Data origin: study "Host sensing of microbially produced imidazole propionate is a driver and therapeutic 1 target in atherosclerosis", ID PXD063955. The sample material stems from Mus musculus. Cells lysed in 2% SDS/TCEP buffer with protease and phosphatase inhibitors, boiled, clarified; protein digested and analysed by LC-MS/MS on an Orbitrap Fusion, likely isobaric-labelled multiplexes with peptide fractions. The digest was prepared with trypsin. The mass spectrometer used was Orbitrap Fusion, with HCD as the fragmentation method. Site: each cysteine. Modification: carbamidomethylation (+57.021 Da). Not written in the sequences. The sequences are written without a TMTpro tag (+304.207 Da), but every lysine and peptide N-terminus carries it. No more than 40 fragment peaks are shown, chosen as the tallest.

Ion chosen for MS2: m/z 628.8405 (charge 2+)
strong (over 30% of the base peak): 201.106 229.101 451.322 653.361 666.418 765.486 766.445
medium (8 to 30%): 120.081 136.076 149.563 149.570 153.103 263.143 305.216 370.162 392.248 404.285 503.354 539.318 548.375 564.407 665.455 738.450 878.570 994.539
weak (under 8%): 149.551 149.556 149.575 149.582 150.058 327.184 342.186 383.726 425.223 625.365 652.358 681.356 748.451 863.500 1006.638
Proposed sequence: SFNLPMLM
Probability correct: 0.99
Modified residues: only the fixed ones
Theoretical neutral mass: 1255.6629 Da
Mass error: +2.8 ppm
Intensity explained: 43%
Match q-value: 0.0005
Protein match: Histone deacetylase 1 (Hdac1, O09106)
Protein positions: 290-297
Organism: Mus musculus
Termini: one end was not made by the enzyme
What each peak is: 653.36 (b3), 766.45 (b4), 738.45 (a4), 120.08 (imm F), 263.14 (y2), 539.32 (b2), 392.25 (b1), 305.22 (intact tag), 994.54 (b6), 150.06 (y1), 342.19 (LPM internal), 625.37 (a3), 863.50 (b5)